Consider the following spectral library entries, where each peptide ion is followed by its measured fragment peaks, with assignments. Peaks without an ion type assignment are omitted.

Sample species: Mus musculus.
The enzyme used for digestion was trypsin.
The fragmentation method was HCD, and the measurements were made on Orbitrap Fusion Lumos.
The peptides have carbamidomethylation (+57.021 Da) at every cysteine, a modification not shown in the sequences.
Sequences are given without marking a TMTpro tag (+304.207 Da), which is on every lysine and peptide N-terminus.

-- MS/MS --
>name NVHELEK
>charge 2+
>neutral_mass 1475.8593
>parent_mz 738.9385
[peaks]
305.21,23 [cleaved tag]
391.26,11 [a1]
419.26,96 [b1]
451.32,55 [y1]
490.33,39 [a2]
518.33,78 [b2]
562.35,7 [y2-H2O]
580.36,40 [y2]
627.39,27 [a3]
655.39,69 [b3]
693.45,61 [y3]
729.93,10 [precursor-H2O++]
730.43,13 [precursor-H2O++ iso1]
756.43,19 [a4]
784.43,100 [b4]
822.49,50 [y4]
869.52,8 [a5]
897.51,43 [b5]
959.55,72 [y5]
1026.56,54 [b6]
1058.62,18 [y6]
How sure: 0.99

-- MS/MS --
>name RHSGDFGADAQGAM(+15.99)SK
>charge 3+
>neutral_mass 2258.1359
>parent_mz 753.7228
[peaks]
305.21,14 [cleaved tag]
429.23,49 [b5++]
451.32,24 [y1]
461.32,10 [b1]
531.28,10 [b7++]
538.35,49 [y2]
566.79,11 [b8++]
621.39,27 [y3-CH4SO]
624.31,100 [b9++]
659.83,14 [b10++]
685.39,14 [y3]
723.86,16 [b11++]
732.39,22 [precursor-CH4SO+++]
749.45,30 [y5-CH4SO]
787.89,12 [b13++]
788.39,17 [b13++ iso1]
813.45,15 [y5]
857.45,28 [b5]
948.55,13 [y7-CH4SO]
1247.61,36 [b9]
How sure: 0.99

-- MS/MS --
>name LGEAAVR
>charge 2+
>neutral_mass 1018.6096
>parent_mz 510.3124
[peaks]
112.09,6 [imm(R-NH3)]
158.09,10 [y1-NH3]
175.12,100 [y1]
257.16,11 [y2-NH3]
305.21,12 [cleaved tag]
328.20,5 [y3-NH3]
390.30,6 [a1]
416.26,42 [y4]
418.30,14 [b1]
475.32,6 [b2]
576.37,5 [a3]
602.33,16 [y6]
604.36,30 [b3]
675.40,37 [b4]
718.44,5 [a5]
746.44,57 [b5]
How sure: 0.99